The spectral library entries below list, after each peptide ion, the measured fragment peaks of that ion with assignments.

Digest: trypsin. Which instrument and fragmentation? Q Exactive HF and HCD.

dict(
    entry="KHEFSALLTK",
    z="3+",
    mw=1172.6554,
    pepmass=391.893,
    Mz=[248.161, 361.246, 120.081, 147.114, 474.329, 129.103, 249.135, 545.367, 700.341, 130.087, 230.150, 632.398, 257.643, 231.126, 110.072, 267.109, 395.203, 266.161, 215.138, 377.197, 199.181, 157.134, 378.176, 185.129, 594.271, 665.302, 682.331, 442.173, 295.105, 272.162, 683.323, 813.427, 343.235, 227.177, 612.287, 187.144, 191.118, 319.157, 306.151, 629.303, 566.291, 292.154, 159.076, 336.677, 175.119, 611.295, 149.024, 301.160, 292.650, 237.671, 499.296, 486.300, 327.671, 240.127, 297.638, 341.669, 294.182, 464.226, 217.137, 270.651, 328.169, 131.082, 136.076, 169.134],
    RelativeIntensity=[100, 68, 59, 58, 43, 40, 39, 27, 26, 21, 20, 18, 16, 16, 15, 15, 14, 13, 13, 13, 12, 12, 12, 11, 11, 11, 11, 10, 10, 10, 10, 8, 8, 8, 8, 8, 8, 8, 8, 8, 8, 7, 7, 7, 7, 7, 7, 7, 7, 6, 6, 6, 6, 6, 6, 6, 5, 5, 5, 5, 5, 5, 5, 5],
    annotation=["y2", "y3", "F immonium", "y1", "y4", "y1-H2O", "b2-NH3", "y5", "b6", "y1-NH3", "y2-H2O", "y6", "", "", "H immonium", "internal-HE", "b3", "b2", "internal-LT", "b3-H2O", "internal-LL-CO", "internal-AL-CO", "b3-NH3", "internal-AL", "", "", "b6-H2O", "", "", "internal-SAL", "b6-NH3", "b7", "y3-H2O", "internal-LL", "", "internal-LT-CO", "", "", "b5-H2O++", "b5", "", "", "internal-SA", "", "", "b5-H2O", "", "", "", "y4++", "", "", "", "", "", "b6-H2O++", "", "", "", "", "", "internal-SA-CO", "", ""]
)
Estimated confidence: 0.99